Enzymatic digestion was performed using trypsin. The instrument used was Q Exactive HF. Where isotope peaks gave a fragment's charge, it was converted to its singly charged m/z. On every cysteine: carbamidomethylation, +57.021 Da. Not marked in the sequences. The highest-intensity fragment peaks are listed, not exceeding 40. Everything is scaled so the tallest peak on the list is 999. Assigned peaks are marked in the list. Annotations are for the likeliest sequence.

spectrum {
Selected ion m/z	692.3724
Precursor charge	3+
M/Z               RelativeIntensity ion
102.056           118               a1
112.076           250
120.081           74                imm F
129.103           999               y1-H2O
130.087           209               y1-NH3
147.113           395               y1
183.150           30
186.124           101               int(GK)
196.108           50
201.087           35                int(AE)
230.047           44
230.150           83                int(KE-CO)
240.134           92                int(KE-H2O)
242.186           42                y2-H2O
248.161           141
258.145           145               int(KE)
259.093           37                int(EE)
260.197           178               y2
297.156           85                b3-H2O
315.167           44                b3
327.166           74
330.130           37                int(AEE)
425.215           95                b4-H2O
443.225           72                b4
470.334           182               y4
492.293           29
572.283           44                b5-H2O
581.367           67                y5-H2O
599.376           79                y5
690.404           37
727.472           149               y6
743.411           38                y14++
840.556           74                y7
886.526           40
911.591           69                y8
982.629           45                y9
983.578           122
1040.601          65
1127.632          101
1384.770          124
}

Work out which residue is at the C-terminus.
That is lysine (K).

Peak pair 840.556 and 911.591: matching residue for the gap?
The residue mass of alanine (A) is 71.037, which matches the gap of 71.035.

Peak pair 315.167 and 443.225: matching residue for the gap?
The gap is 128.058, which matches glutamine (Q), residue mass 128.059.

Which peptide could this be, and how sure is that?
EGKQFSSAEEAALKEPIIK
Certainty: 0.98
Competing matches: none

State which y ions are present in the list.
y1, y2, y4, y5, y6, y7, y8, y9 and y14.

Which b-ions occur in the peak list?
b3 and b4.